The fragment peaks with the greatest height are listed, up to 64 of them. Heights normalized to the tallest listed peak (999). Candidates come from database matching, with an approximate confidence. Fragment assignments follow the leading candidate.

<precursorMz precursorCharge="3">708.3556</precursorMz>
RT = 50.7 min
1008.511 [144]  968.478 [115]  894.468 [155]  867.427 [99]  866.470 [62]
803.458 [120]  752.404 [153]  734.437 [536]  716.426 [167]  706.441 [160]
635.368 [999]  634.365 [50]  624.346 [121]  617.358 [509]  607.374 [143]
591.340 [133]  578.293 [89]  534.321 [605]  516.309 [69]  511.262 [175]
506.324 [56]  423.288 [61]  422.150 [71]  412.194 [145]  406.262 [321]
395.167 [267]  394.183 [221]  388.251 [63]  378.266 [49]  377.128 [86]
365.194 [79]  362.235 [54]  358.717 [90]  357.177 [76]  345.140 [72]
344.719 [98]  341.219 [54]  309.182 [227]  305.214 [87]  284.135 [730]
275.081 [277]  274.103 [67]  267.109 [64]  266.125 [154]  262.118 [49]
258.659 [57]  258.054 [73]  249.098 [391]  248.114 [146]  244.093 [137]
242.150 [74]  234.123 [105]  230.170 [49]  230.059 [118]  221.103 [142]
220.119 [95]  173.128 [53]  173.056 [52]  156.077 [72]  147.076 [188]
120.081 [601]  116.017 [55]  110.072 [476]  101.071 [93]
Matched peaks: 635.368 [b3] | 284.135 [y2] | 534.321 [b2] | 120.081 [immonium F] | 734.437 [b4] | 617.358 [b3-H2O] | 110.072 [immonium H] | 406.262 [b1] | 275.081 [int. C(+57.02)N] | 395.167 [y3-NH3] | 394.183 [y3-H2O] | 147.076 [y1] | 511.262 [y4] | 716.426 [b4-H2O] | 706.441 [a4] | 894.468 [b5] | 266.125 [y2-H2O] | 752.404 [y7] | 412.194 [y3] | 1008.511 [b6] | 607.374 [a3] | 244.093 [int. DGA] | 624.346 [y5] | 968.478 [y9] | 234.123 [int. NF-CO] | 867.427 [y8] | 101.071 [immonium Q] | 305.214 [whole tag] | 365.194 [int. VQH] | 357.177 [int. DGAL] | 242.150 [int. GAL] | 345.140 [int. TDGA] | 422.150 [int. C(+57.02)NF] | 516.309 [b2-H2O] | 274.103 [int. TDG] | 267.109 [y2-NH3] | 866.470 [a5] | 506.324 [a2] | 341.219 [int. LVQ] | 173.056 [int. DG] | 378.266 [a1] | 262.118 [int. NF]
Rank 1: (+304.21)-TQTVC(+57.02)NFTDGALVQHQ
P(correct): 0.99
Matched intensity: 79%
Bond coverage: 14 of 15
Neutral mass: 2122.045 Da
Stretches of unproven order: G10-A11

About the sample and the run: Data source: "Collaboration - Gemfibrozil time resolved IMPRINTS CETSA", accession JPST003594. This sample is of Homo sapiens origin. Sample details: strain: PC3; fraction: 7. Proteins were proteolysed with trypsin. Instrument = Q Exactive; fragmentation = HCD.